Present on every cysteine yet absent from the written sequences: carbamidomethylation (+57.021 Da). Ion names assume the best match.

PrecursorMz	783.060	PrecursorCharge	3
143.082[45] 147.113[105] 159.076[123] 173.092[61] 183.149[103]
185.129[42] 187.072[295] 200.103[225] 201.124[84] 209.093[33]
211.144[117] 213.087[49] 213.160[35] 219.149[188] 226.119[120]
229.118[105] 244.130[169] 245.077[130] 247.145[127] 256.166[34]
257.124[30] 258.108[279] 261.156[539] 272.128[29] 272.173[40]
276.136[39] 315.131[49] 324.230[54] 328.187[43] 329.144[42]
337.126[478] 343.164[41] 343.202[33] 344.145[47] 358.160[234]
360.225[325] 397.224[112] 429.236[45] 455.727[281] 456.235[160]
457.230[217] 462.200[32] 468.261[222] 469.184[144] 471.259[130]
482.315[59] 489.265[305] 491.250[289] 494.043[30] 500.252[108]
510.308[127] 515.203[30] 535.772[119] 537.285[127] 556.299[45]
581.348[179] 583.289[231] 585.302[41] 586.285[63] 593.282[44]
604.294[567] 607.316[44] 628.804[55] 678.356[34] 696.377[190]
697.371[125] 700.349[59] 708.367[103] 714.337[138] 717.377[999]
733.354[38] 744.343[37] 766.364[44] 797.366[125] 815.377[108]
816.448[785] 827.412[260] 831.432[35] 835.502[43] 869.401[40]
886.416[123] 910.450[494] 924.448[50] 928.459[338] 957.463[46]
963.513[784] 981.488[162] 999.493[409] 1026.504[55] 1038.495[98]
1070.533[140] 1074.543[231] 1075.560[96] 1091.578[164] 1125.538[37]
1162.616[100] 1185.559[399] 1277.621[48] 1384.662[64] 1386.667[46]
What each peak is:
- 143.082: internal AA
- 147.113: y1
- 159.076: internal AD-CO
- 173.092: internal TA
- 183.149: a2
- 187.072: internal AD
- 200.103: internal AQ
- 201.124: internal LD-CO
- 211.144: b2
- 213.160: internal VL
- 219.149: internal FV-CO
- 229.118: internal LD
- 244.130: y2-NH3
- 245.077: internal DE
- 247.145: internal FV
- 258.108: internal AAD
- 261.156: y2
- 276.136: internal QF
- 315.131: internal DAQ
- 324.230: b3
- 328.187: internal VLD
- 329.144: internal AADA
- 343.164: internal EVN
- 343.202: y3-NH3
- 344.145: internal DEV
- 358.160: internal LDE
- 360.225: y3
- 397.224: internal PLW
- 457.230: internal VLDE
- 462.200: internal DAQF
- 468.261: internal PLWA
- 471.259: y4-H2O
- 482.315: a4
- 489.265: y4
- 510.308: b4
- 537.285: y9-H2O++
- 581.348: b5
- 583.289: internal PLWAD
- 586.285: y5-H2O
- 604.294: y5
- 678.356: b6-H2O
- 696.377: b6
- 700.349: y6-NH3
- 717.377: y6
- 816.448: y7
- 827.412: b7
- 910.450: b8-H2O
- 928.459: b8
- 963.513: y8
- 981.488: b9-H2O
- 999.493: b9
- 1070.533: b10
- 1074.543: y9-NH3
- 1091.578: y9
- 1162.616: y10
- 1185.559: b11
- 1277.621: y11
- 1384.662: b13
Match: LPLWADMTAADAQFVLDEVNK
How sure: 90%
Runners-up: PLLWADMTAADAQFVLDEVNK - 5%
These differ by one swap of neighbours.
Modified residues: none | Molecular formula: C106H163N25O33S | Theoretical neutral mass: 2346.1566 Da | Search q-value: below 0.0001 | From protein: dTDP-4-amino-4,6-dideoxygalactose transaminase (B9G79_09730, A0A1Z3N8N5) | Protein positions: 353-373 | Neutral mass: 2346.158 Da | Residues the ladder does not order: L1-P2

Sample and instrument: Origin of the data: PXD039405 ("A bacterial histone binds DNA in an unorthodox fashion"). Sample conditions: organism: Bdellovibrio bacteriovorus; material: cells; extract: whole cell extract; method: Q Exactive, HCD, 120 min gradient. The digesting enzyme was trypsin. How were the ions fragmented? By HCD.